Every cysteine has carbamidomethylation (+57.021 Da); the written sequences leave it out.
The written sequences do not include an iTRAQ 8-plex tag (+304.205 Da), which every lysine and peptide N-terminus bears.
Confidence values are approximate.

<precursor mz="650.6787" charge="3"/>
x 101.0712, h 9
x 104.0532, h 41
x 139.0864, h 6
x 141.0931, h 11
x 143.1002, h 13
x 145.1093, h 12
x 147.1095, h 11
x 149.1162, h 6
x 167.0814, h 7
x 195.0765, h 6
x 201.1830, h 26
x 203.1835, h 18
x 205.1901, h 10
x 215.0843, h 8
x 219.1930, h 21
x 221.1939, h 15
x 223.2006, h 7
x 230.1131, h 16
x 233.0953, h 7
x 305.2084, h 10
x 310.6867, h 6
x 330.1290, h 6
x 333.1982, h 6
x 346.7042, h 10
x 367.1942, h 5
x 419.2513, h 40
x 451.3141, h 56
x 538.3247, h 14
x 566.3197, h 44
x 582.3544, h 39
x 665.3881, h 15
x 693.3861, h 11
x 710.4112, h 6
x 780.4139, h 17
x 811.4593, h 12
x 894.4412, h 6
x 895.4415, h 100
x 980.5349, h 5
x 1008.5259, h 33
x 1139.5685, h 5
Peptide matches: {"NFVDDLMTQMK": "very strong"}
PTMs: only the fixed ones | Formula: C71[13C]14H140N20[15N]2O25S2 | Mass error: -3.5 ppm | Matched intensity: 71% | Bond coverage: 10 of 10 | Order not fixed by the main ion series: none
Fragment matches:
| m/z | ion |
|---|---|
| 451.3141 | y1 |
| 582.3544 | y2 |
| 710.4112 | y3 |
| 811.4593 | y4 |
| 419.2513 | b1 |
| 566.3197 | b2 |
| 665.3881 | b3 |
| 780.4139 | b4 |
| 895.4415 | b5 |
| 1008.5259 | b6 |
| 1139.5685 | b7 |
| 693.3861 | y3-NH3 |
| 538.3247 | a2 |
| 980.5349 | a6 |
| 215.0843 | internal-MT-H2O |
| 230.1131 | internal-TQ |
| 233.0953 | internal-MT |
| 330.1290 | internal-VDD |
| 101.0712 | imm. Q |
| 104.0532 | imm. M |
| 305.2084 | whole tag |

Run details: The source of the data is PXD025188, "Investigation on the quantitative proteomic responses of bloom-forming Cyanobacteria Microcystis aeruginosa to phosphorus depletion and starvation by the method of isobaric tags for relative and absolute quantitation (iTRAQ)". Sample species: Microcystis aeruginosa. Conditions of this sample: strain: FACHB-905; material: cells; medium: BG-11 with varied phosphorus; time: 7 days; mixed conditions: phosphorus 5.4 mg/L (2 replicates), 0.054 mg/L (3 replicates), 0 mg/L (3 replicates); fraction: SCX fraction 6. Enzyme: trypsin. The peptide ions were fragmented by HCD; the mass spectrometer was Q Exactive HF.